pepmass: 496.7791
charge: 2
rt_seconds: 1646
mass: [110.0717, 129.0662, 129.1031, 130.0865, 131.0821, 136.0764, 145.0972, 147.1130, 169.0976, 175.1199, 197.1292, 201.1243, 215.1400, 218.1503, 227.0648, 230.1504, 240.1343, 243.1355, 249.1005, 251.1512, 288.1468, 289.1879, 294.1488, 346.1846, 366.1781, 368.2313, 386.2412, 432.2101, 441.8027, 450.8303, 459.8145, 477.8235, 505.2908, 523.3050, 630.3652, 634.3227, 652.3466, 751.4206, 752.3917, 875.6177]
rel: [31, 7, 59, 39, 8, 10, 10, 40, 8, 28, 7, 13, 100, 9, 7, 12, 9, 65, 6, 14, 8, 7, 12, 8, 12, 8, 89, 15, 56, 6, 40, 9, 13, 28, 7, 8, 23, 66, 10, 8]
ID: IQVQ[Deamidated]HPAAK - probable, 95%
Modified residues: deamidation on Q4
Monoisotopic mass: 991.5451 Da
Mass error: -1.4 ppm
Protein match: T-complex protein 1 subunit gamma (CCT3, P49368)
Organism: Homo sapiens
Measured neutral mass: 991.544 Da
Order not shown by the fragments: I1-Q2
Assigned peaks: 386.2412 y4+, 751.4206 y7+, 129.1031 y1-H2O+, 147.1130 y1+, 130.0865 y1-NH3+, 110.0717 imm H, 523.3050 y5+, 652.3466 y6+, 201.1243 y2-NH3+, 366.1781 internal-VQ[Deamidated]H, 240.1343 internal-PAA, 218.1503 y2+, 368.2313 y4-H2O+, 289.1879 y3+

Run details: Sample origin: Homo sapiens. MS2 fragmentation method: HCD.